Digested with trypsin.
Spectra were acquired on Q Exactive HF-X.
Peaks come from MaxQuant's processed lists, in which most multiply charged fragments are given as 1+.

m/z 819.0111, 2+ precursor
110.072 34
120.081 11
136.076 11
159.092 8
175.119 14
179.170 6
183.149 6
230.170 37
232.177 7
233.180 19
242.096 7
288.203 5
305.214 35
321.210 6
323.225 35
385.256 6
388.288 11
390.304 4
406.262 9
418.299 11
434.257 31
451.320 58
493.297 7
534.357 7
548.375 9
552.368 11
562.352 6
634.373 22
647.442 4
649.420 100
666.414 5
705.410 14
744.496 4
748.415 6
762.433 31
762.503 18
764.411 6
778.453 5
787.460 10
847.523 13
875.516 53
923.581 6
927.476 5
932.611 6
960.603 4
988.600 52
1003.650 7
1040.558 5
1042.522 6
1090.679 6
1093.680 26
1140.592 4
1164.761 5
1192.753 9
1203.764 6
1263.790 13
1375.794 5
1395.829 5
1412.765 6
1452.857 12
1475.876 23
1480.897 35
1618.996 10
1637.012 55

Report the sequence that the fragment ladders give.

The precursor appears at m/z 819.0111 with charge 2+; its neutral mass is 1636.008 Da.

We read the y series from the C-terminus, starting from water plus a proton (19.018):
y1 451.320: +432.302 = K(+304.21)
y2 552.368: +101.048 = T
y3 649.420: +97.052 = P
y4 762.503: +113.083 = L/I
y6 932.611: +170.108 = a gap that may be A + V, or G + L/I (this step gives no order)
y7 1003.650: +71.039 = A
y8 1090.679: +87.029 = S
y9 1203.764: +113.085 = L/I
From the final y ion to the whole peptide (MH+): 433.25 = E with the terminal +304.21

b ladder, read from the N-terminal end, beginning with a proton (1.007):
b1 434.257: +433.250 = E with the terminal +304.21
b3 634.373: +200.116 = a gap that may be L/I + S, or T + V (this step gives no order)
b4 705.410: +71.037 = A
b5 762.433: +57.023 = G
b6 875.516: +113.083 = L/I
b7 988.600: +113.084 = L/I
From the last b ion up to MH+ less water: 630.40 = a gap, not read here

The peptide in the match is [TMTpro]-ELSAGLLPTK[TMTpro], at 1636.006 Da by calculation. Caveat: nothing in these steps tells L from I.

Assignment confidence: high, 99%
Ions assigned: whole tag (305.214) | a(1)+ (406.262) | b(1)+ (434.257) | y(1)+ (451.320) | y(2)-H2O+ (534.357) | y(2)+ (552.368) | b(3)+ (634.373) | y(3)+ (649.420) | b(4)+ (705.410) | y(4)-H2O+ (744.496) | b(5)+ (762.433) | y(4)+ (762.503) | a(6)+ (847.523) | b(6)+ (875.516) | y(6)+ (932.611) | a(7)+ (960.603) | b(7)+ (988.600) | y(7)+ (1003.650) | y(8)+ (1090.679) | y(9)+ (1203.764) | precursor+ (1637.012)